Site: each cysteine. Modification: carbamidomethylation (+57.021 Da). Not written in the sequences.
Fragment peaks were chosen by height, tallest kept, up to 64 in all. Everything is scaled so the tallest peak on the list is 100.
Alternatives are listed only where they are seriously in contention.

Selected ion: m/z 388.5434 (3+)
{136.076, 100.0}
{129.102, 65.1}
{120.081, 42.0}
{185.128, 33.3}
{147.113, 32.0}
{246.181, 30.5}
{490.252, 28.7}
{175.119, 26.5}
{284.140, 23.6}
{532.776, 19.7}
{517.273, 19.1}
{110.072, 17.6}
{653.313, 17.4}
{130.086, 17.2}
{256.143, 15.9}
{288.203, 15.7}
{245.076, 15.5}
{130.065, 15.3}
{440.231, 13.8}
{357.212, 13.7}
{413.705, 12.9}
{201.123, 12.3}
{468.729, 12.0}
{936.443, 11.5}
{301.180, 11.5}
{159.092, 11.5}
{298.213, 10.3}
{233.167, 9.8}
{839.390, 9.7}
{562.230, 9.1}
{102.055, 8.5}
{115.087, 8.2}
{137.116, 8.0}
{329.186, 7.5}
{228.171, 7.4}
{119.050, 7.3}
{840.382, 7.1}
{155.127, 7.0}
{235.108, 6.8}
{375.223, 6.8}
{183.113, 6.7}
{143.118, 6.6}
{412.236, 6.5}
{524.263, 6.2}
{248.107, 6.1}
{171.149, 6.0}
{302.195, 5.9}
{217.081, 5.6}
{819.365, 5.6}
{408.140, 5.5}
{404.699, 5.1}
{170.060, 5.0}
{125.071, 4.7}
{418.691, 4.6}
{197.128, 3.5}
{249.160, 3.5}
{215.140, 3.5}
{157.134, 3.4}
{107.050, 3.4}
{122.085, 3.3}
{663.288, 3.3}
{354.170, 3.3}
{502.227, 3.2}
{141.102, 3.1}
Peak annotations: y1 (147.113), y2 (246.181), y3 (375.223), y4 (490.252), y5 (653.313), y6 (839.390), y7 (936.443), y7²⁺ (468.729), y8²⁺ (532.776), b2 (228.171), y1-H2O (129.102), y1-NH3 (130.086), y3-H2O (357.212), y8-NH3²⁺ (524.263), YDE internal (408.140), KPW internal (412.236), PWYD internal (562.230), immonium E (102.055), immonium Y (136.076), immonium W (159.092)
Candidates:
1) VKPWYDEVK (0.99)
Mods: none
Formula: C56H82N12O15
Matched intensity: 49%
Protein's organism: Homo sapiens
Measured neutral mass: 1162.608 Da
Residues the ladder does not order: none

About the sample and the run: The sample was prepared from Homo sapiens. Experimental condition: material: prostate tissue (FFPE radical prostatectomy); extract: whole cell protein extract, SAX fractionated; method: Super-SILAC spike-in reference, Q Exactive. Fragmentation by HCD.